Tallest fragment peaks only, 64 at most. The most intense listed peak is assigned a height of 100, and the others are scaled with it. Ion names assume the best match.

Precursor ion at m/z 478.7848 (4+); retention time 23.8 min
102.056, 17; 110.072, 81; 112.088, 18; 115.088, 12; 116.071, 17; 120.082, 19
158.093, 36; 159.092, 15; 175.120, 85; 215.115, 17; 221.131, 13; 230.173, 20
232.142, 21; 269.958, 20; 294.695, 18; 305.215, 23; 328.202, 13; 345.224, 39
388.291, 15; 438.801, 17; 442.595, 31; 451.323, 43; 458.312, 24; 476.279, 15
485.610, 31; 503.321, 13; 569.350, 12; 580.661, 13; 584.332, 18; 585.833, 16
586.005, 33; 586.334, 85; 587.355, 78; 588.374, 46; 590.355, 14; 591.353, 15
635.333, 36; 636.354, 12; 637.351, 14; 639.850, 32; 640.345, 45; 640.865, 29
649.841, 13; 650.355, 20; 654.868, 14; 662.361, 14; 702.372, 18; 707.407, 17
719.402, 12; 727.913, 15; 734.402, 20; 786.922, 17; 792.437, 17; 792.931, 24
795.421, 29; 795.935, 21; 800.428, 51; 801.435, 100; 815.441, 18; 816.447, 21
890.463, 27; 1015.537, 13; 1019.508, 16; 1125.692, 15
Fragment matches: [(175.120, "y1"), (232.142, "y2"), (345.224, "y3"), (458.312, "y4"), (587.355, "y5"), (890.463, "y8"), (1019.508, "y9"), (442.595, "b6+++"), (727.913, "b7++"), (485.610, "b7+++"), (158.093, "y1-NH3"), (215.115, "y2-NH3"), (328.202, "y3-NH3"), (438.801, "b2-NH3++"), (503.321, "b3-NH3++"), (719.402, "b7-NH3++"), (102.056, "Imm-E"), (112.088, "Imm-R-NH3"), (305.215, "cleaved tag")]
Rank 1: [+304.2071]-RK[+304.2071]ESTDEILGR, firm, 99%
Formula: C69[13C]14H144N20[15N]4O26; Explained intensity: 32%; Bond coverage: 7 of 10; Protein match: Rab3 GTPase-activating protein catalytic subunit (Rab3gap1, Q80UJ7); Position in protein: 337-347; Species: Mus musculus; Neutral mass: 1911.110 Da; Order not fixed by the main ion series: R1-K2, S4-D6

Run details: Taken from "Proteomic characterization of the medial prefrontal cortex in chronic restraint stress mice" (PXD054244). Sample from Mus musculus. Sample conditions: material: medial prefrontal cortex. The protease used was trypsin. The mass spectrometer was Orbitrap Fusion Lumos.